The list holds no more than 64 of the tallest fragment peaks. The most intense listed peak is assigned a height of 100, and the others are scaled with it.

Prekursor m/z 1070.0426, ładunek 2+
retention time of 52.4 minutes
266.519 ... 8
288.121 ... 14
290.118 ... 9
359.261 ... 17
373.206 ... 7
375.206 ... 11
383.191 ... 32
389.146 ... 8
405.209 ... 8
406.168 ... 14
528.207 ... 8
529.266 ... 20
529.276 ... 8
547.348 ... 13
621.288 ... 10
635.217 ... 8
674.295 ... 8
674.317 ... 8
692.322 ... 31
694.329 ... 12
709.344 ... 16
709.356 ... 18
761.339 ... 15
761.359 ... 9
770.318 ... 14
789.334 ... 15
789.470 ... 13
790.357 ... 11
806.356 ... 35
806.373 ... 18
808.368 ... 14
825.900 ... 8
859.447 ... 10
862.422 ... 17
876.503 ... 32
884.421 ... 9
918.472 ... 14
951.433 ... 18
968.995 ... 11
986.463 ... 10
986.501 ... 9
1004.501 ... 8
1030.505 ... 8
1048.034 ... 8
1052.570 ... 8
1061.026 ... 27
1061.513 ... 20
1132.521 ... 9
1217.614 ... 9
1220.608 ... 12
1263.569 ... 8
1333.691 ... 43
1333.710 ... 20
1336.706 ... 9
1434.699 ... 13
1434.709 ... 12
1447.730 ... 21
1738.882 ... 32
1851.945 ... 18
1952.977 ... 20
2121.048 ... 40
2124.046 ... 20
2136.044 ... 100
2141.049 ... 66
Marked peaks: y3 = 359.261; y5 = 547.348; y7 = 789.470; y8 = 876.503; y12 = 1333.710; y13 = 1447.730; y15 = 1738.882; y16 = 1851.945; y17 = 1952.977; b3 = 288.121; b5 = 529.266; b6 = 692.322; b7 = 806.373; b10 = 1132.521; b11 = 1263.569; b4-H2O = 383.191; b6-H2O = 674.317; b7-NH3 = 789.334; parent-H2O^2 = 1061.026; parent-NH3^2 = 1061.513
Leading candidate: DATLQYNPQTMSELSTLVK, probability 99%
Modified residues: none
Chemical formula: C92H151N23O33S
Mass error: +6.6 ppm
Share of listed intensity explained: 35%
Order not fixed by the main ion series: D1-A2, P8-T10, E13-L14, S15-T16, L17-K19

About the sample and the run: Taxon: Chryseobacterium nematophagum. Conditions of this sample: material: culture supernatant (secreted proteins); genotype: wild type; time: overnight culture; extract: TCA precipitation. Proteolysis: trypsin. The experiment used timsTOF HT as its mass spectrometer.